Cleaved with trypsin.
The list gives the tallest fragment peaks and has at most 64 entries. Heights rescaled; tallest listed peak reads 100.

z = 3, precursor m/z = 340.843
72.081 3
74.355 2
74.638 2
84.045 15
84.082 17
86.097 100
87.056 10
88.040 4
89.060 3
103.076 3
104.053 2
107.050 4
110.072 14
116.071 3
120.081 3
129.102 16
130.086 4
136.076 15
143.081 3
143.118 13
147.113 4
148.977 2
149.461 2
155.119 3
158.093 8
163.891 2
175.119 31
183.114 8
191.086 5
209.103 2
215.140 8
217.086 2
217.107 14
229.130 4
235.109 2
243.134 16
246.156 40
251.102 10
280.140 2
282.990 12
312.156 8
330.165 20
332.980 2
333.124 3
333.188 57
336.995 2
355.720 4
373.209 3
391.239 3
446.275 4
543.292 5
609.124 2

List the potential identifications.
IESMNLSAR
How sure: 99%
Competing matches: none found

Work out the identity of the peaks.
175.12 → y1+
246.16 → y2+
333.19 → y3+
446.28 → y4+
243.13 → b2+
330.17 → b3+
158.09 → y1-NH3+
229.13 → y2-NH3+
543.29 → y5-NH3+
312.16 → b3-H2O+
215.14 → a2+
333.12 → SMN internal
84.05 → imm(E-H2O)
86.10 → imm(L/I)
87.06 → imm(N)
104.05 → imm(M)

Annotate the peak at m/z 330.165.
Identity of m/z 330.165: b3+ - the first 3 residues (IES), charge 1+.

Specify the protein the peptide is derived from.
DNA-directed RNA polymerase subunit alpha (rpoA, P56001, Helicobacter pylori), residues 261 to 269.

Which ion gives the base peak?
m/z 86.097: imm(L/I), the immonium ion of leucine or isoleucine.